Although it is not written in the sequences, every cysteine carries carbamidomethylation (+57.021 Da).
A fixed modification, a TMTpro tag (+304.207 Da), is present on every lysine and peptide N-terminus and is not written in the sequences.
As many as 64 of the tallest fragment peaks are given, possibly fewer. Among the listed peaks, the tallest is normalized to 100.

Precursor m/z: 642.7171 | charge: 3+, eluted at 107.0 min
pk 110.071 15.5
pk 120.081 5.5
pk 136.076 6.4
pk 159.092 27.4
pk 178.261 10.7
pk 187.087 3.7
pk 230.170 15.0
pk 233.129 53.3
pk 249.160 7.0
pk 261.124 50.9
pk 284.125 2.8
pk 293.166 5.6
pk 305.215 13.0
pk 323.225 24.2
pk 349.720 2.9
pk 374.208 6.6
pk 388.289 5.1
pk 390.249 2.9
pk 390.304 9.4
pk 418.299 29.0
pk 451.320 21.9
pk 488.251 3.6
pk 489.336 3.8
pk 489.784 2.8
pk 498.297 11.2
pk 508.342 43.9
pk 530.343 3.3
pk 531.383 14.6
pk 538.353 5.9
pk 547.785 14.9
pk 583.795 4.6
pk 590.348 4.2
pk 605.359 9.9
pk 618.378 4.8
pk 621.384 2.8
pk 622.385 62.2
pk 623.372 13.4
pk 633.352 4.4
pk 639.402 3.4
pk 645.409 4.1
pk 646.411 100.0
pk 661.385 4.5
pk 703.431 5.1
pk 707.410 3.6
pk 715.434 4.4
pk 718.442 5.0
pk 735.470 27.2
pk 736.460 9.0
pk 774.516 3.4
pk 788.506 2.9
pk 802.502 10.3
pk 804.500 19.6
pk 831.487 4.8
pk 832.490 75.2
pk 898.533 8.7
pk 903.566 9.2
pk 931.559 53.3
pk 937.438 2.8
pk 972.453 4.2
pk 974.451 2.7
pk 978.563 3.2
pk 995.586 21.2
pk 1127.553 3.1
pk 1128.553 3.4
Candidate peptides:
#1 ILDWVPYINGK [0.99]
Modifications: only the fixed ones
Elemental formula: C80[13C]14H146N16[15N]4O22
Calculated mass: 1925.1272 Da
Error: +1.2 ppm
Intensity explained: 75%
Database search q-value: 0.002
Protein: Cytochrome b-c1 complex subunit 10 (Uqcr11, Q9CPX8)
Location: 41-51
Organism: Mus musculus
Termini: one end was not made by the enzyme
Order not fixed by the main ion series: none
Peak annotations: [(136.076, "immonium Y"), (159.092, "immonium W"), (233.129, "int. PY-28"), (261.124, "int. PY"), (305.215, "intact tag"), (374.208, "int. PYI"), (390.304, "a1"), (418.299, "b1"), (451.320, "y1"), (488.251, "int. PYIN"), (489.784, "y6-17^2"), (498.297, "y6^2"), (508.342, "y2"), (531.383, "b2"), (605.359, "y3-17"), (622.385, "y3"), (646.411, "b3"), (718.442, "y4-17"), (735.470, "y4"), (804.500, "a4"), (832.490, "b4"), (898.533, "y5"), (903.566, "a5"), (931.559, "b5"), (978.563, "y6-17"), (995.586, "y6")]

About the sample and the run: Taxonomy: Mus musculus. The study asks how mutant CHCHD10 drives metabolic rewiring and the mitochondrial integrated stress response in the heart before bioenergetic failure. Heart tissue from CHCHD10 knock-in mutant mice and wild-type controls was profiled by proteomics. Experimental condition: material: heart. The digestion used trypsin. Fragmentation: HCD; instrument: Orbitrap Fusion Lumos.